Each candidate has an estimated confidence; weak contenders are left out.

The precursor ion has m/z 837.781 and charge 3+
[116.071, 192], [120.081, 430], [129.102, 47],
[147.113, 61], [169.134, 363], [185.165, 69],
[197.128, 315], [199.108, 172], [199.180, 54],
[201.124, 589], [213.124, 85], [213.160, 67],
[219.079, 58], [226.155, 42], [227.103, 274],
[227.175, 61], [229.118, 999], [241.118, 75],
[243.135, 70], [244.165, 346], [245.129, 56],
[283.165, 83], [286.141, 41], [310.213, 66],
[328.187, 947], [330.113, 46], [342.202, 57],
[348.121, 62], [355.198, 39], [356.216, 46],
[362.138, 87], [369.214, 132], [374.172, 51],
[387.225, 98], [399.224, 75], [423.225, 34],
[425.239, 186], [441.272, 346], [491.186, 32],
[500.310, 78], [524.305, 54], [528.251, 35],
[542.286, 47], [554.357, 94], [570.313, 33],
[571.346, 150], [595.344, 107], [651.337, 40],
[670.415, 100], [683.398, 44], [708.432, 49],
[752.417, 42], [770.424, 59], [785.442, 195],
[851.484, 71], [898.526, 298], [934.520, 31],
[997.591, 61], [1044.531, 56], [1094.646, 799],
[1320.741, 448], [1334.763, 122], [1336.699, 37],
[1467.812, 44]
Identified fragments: 147.113 [y1 +K]; 244.165 [y2 +P]; 387.225 [y3 +E[Methyl]]; 500.310 [y4 +I]; 571.346 [y5 +A]; 670.415 [y6 +V]; 785.442 [y7 +D]; 898.526 [y8 +I]; 997.591 [y9 +V]; 1094.646 [y10 +P]; 1320.741 [y12 +PE]; 1467.812 [y13 +F]; 229.118 [b2 +DL]; 328.187 [b3 +V]; 441.272 [b4 +I]; 554.357 [b5 +L]; 683.398 [b6 +E]; 770.424 [b7 +S]; 1044.531 [b9 +ME[Methyl]]; 129.102 [y1-H2O]; 226.155 [y2-H2O]; 369.214 [y3-H2O]; 752.417 [b7-H2O]; 201.124 [a2]; 169.134 [int(PV-CO)]; 185.165 [int(LV-CO)]; 197.128 [int(PV)]; 199.108 [int(PE-CO)]; 199.180 [int(IL-CO)]; 213.124 [int(E[Methyl]P-CO)]; 213.160 [int(LV)]; 219.079 [int(SM)]; 227.103 [int(PE)]; 227.175 [int(IL)]; 241.118 [int(E[Methyl]P)]; 243.135 [int(LE)]; 245.129 [int(FP)]; 286.141 [int(DVA)]; 310.213 [int(PVI)]; 330.113 [int(ESM-H2O)]; 348.121 [int(ESM)]; 356.216 [int(ILE)]; 362.138 [int(SME[Methyl])]; 374.172 [int(FPE)]; 399.224 [int(IDVA)]; 423.225 [int(PEPV)]; 425.239 [int(PVID)]; 524.305 [int(PVIDV)]; 595.344 [int(PVIDVA)]; 651.337 [int(PEPVID)]; 120.081 [imm F]
Best hit: DLVILESME[Methyl]FPEPVIDVAIE[Methyl]PK
How sure: strong, 90%
Modified residues: methylation on E9 and methylation on E20
Elemental formula: C116H187N23O36S
Intensity explained: 92%
Cleavages seen: 18 of 21
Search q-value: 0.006
Taxon: Bacillus subtilis
Stretches of unproven order: D1-L2, M8-E9, P11-E12

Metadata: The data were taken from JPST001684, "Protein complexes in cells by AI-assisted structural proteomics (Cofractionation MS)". The specimen is from Bacillus subtilis subsp. subtilis str. 168. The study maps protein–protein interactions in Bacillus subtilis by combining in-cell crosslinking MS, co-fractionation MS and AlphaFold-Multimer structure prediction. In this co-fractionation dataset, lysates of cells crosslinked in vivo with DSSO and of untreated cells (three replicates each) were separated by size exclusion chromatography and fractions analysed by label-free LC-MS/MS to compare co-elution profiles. Recorded for this sample: strain: 168. Cleaved with trypsin. Instrument for these spectra: Q Exactive.